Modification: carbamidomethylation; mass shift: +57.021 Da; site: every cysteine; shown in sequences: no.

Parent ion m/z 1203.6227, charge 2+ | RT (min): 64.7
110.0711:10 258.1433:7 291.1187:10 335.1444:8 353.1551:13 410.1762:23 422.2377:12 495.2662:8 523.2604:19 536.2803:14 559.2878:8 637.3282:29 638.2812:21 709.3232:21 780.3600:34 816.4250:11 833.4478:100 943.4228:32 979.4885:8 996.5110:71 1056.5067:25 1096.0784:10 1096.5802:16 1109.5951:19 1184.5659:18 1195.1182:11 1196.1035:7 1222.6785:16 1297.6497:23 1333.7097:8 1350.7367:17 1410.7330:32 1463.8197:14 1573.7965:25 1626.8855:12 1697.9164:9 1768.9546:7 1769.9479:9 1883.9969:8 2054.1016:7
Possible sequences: {"NTHGIDAAYIQLIYPVTNFQK": "high"}
Monoisotopic mass: 2405.2379 Da
Mass error: -2.9 ppm
Matched intensity: 98%
Bonds covered: 16 of 20
Protein match: Interleukin-1 receptor type 1 (IL1R1, P14778)
Location: 316-336
Species: Homo sapiens
Stretches of unproven order: N1-T2, P15-V16, F19-K21
Peak annotations:
110.0711 10 immonium H
258.1433 7 y2-NH3
291.1187 10 unassigned
335.1444 8 b3-H2O
353.1551 13 b3
410.1762 23 b4
422.2377 12 y3
495.2662 8 a5
523.2604 19 b5
536.2803 14 y4
559.2878 8 int PVTNF
637.3282 29 y5
638.2812 21 b6
709.3232 21 b7
780.3600 34 b8
816.4250 11 y7-NH3
833.4478 100 y7
943.4228 32 b9
979.4885 8 y8-NH3
996.5110 71 y8
1056.5067 25 b10
1096.0784 10 y19 2+
1096.5802 16 y19 2+ isotope
1109.5951 19 y9
1184.5659 18 b11
1195.1182 11 precursor-NH3 2+
1196.1035 7 unassigned
1222.6785 16 y10
1297.6497 23 b12
1333.7097 8 y11-NH3
1350.7367 17 y11
1410.7330 32 b13
1463.8197 14 y12
1573.7965 25 b14
1626.8855 12 y13
1697.9164 9 y14
1768.9546 7 y15
1769.9479 9 y15 isotope
1883.9969 8 y16
2054.1016 7 y18

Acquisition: Organism(s): Homo sapiens. The sample was digested using trypsin. Which fragmentation method? HCD.